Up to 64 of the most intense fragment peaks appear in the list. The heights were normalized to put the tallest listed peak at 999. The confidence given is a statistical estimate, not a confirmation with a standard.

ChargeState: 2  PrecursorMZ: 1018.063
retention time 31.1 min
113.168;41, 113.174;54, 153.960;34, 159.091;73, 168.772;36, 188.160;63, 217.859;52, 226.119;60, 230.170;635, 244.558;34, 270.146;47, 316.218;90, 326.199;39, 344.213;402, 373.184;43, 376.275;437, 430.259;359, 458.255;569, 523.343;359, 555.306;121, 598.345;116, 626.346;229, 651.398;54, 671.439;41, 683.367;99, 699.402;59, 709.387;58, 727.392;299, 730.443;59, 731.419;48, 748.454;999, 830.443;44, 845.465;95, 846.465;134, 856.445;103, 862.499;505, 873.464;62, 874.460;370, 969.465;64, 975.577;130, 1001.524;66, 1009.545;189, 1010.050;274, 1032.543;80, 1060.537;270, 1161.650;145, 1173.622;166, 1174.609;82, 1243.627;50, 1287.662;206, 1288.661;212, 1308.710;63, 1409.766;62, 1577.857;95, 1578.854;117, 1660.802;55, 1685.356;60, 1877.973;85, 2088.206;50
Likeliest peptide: [TMT6plex]-NNPATFWINPQFK[TMT6plex]
Match confidence: 99%
Chemical formula: C91[13C]8H145N21[15N]2O23
Monoisotopic mass: 2034.1093 Da
Share of listed intensity explained: 88%
Cleavages seen: 12 of 12
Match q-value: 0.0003
Measured neutral mass: 2034.111 Da
Order not fixed by the main ion series: none
Peak labels:
113.168;41 ?, 113.174;54 ?, 153.960;34 ?, 159.091;73 imm. W, 168.772;36 ?, 188.160;63 ?, 217.859;52 ?, 226.119;60 internal PQ, 230.170;635 tag ion, 244.558;34 ?, 270.146;47 internal PAT, 316.218;90 a1, 326.199;39 ?, 344.213;402 b1, 373.184;43 internal PQF, 376.275;437 y1, 430.259;359 a2, 458.255;569 b2, 523.343;359 y2, 555.306;121 b3, 598.345;116 a4, 626.346;229 b4, 651.398;54 y3, 671.439;41 ?, 683.367;99 ?, 699.402;59 ?, 709.387;58 b5-H2O, 727.392;299 b5, 730.443;59 y4-H2O, 731.419;48 y4-NH3, 748.454;999 y4, 830.443;44 ?, 845.465;95 y5-NH3, 846.465;134 y12++, 856.445;103 b6-H2O, 862.499;505 y5, 873.464;62 ?, 874.460;370 b6, 969.465;64 ?, 975.577;130 y6, 1001.524;66 ?, 1009.545;189 p-NH3++, 1010.050;274 p-NH3++ isotope, 1032.543;80 a7, 1060.537;270 b7, 1161.650;145 y7, 1173.622;166 b8, 1174.609;82 ?, 1243.627;50 ?, 1287.662;206 b9, 1288.661;212 b9 isotope, 1308.710;63 y8, 1409.766;62 y9, 1577.857;95 y11, 1578.854;117 y11 isotope, 1660.802;55 ?, 1685.356;60 ?, 1877.973;85 ?, 2088.206;50 ?

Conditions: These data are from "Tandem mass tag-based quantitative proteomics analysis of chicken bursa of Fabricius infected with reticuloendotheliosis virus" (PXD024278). The sample is from Gallus gallus. The digesting enzyme was trypsin. Precursors were fragmented using HCD; instrument: Q Exactive Plus.